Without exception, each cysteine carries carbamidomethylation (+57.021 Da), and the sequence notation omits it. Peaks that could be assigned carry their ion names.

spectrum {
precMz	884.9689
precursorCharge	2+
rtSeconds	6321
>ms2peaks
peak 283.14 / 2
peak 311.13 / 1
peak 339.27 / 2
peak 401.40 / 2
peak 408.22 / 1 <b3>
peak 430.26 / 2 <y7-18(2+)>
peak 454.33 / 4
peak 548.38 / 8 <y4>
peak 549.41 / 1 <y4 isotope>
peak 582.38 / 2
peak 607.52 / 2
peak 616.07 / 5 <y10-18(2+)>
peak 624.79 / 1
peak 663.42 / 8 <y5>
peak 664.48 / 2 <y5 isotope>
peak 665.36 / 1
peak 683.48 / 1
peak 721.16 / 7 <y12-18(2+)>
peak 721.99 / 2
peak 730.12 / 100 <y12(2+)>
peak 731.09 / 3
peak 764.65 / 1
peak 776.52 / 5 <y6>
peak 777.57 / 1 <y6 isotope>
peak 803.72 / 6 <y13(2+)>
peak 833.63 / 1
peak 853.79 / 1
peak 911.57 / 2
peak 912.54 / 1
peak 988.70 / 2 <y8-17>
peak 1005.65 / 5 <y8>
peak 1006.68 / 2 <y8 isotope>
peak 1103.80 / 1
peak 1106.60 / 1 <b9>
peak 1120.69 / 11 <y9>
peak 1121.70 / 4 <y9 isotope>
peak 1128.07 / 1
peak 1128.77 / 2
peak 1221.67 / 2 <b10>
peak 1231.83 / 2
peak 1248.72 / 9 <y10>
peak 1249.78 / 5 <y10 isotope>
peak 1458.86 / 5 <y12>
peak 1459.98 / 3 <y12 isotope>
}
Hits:
- YFPIQDQTIDFLIR (very high, 99%)
Modifications: none
Chemical formula: C84H125N19O23
Bond coverage: 9 of 13
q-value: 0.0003
Protein match: Lon protease (lon, Q600B5)
Location: 619-632

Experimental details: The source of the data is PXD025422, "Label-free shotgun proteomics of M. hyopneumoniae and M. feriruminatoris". Organisms in this study: Mesomycoplasma hyopneumoniae 232 and Mycoplasma feriruminatoris. Sample conditions: strain: 232; material: cells; medium: Hayflick medium without glucose with 0.5% sodium pyruvate; time: 48 h growth. The proteins were cleaved with trypsin. Measured on LTQ Orbitrap Velos (CID). Fragment masses are of low resolution, good to about 0.5 m/z.